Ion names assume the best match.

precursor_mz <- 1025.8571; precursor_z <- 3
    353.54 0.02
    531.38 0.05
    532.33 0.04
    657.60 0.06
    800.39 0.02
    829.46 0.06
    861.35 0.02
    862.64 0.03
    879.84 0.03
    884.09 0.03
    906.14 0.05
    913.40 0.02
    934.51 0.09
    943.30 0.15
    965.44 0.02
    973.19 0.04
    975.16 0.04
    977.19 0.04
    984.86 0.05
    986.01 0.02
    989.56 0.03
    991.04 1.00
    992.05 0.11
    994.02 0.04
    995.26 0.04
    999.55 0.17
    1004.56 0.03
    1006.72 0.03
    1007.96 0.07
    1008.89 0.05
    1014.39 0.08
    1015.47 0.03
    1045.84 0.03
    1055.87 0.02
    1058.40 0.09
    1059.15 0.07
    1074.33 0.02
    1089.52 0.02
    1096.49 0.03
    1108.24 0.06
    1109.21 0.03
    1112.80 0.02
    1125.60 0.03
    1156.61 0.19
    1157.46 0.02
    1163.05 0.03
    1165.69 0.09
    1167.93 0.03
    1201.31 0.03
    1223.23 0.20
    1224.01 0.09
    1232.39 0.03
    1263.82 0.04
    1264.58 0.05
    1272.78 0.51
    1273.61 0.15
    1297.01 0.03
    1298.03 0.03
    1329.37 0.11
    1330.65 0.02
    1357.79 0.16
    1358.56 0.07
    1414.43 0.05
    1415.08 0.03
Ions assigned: b_8 (861.35), y_16^2 (884.09), y_17^2 (934.51), y_26^3 (943.30), b_18^2 (991.04), y_18^2 (1007.96), y_19^2 (1058.40), y_20^2 (1108.24), y_21-H2O^2 (1156.61), y_21^2 (1165.69), y_22^2 (1223.23), y_23^2 (1272.78), y_24^2 (1329.37), y_25^2 (1357.79)
Call: FTIGIVDDVTFTNLEVTDNIHTVPEGTK, fairly high, 90%
Modifications: none
Elemental formula: C137H215N33O47
Calculated mass: 3074.5448 Da
Mass error: +1.5 ppm
Intensity explained: 56%
Bond coverage: 12 of 27
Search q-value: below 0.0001
Neutral mass: 3074.549 Da

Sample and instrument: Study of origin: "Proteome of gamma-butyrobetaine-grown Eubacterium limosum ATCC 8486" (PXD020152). The specimen is from Eubacterium limosum. Digest: trypsin. Instrument used: Orbitrap Fusion. Fragments were measured at unit resolution, so match them within 0.5 m/z.